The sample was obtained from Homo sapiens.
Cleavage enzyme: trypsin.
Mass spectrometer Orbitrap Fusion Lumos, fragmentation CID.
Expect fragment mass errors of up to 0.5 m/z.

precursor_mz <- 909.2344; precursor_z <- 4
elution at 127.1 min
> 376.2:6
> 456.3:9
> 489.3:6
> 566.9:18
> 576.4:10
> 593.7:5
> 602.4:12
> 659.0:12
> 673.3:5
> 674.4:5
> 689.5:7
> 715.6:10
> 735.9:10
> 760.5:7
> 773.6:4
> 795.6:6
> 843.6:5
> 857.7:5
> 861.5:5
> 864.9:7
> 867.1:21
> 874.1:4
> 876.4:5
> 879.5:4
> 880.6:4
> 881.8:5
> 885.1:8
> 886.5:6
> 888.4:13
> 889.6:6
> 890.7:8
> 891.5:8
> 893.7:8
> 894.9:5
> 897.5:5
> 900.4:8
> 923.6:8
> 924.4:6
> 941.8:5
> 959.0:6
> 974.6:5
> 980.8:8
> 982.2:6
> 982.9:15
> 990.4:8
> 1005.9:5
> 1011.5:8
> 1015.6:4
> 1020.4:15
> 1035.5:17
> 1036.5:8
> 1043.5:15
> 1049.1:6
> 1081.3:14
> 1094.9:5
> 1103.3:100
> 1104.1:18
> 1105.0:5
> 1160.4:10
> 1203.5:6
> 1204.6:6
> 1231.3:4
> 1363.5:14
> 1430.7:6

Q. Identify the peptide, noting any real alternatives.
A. (tmt)-DTNISC(cam)DPALLPEPNHVMLNHLYALSIK(tmt) [0.99]

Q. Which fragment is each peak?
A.
| m/z | ion |
|---|---|
| 376.2 | y1 |
| 489.3 | y2 |
| 576.4 | y3 |
| 689.5 | y4 |
| 923.6 | y6 |
| 941.8 | y14++ |
| 990.4 | y15++ |
| 1103.3 | y17++ |
| 735.9 | y17+++ |
| 673.3 | b4 |
| 1035.5 | b7 |
| 566.9 | b8++ |
| 1203.5 | b9 |
| 602.4 | b9++ |
| 659.0 | b10++ |
| 715.6 | b11++ |
| 1231.3 | b20++ |
| 982.9 | b24+++ |
| 1020.4 | b25+++ |
| 867.1 | b21+++ or y21+++ |
| 1204.6 | b9 iso1 |

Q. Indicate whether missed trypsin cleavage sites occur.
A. No missed sites.

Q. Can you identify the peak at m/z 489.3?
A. The peak at m/z 489.3 is y2: the last 2 residues (IK), charge 1+.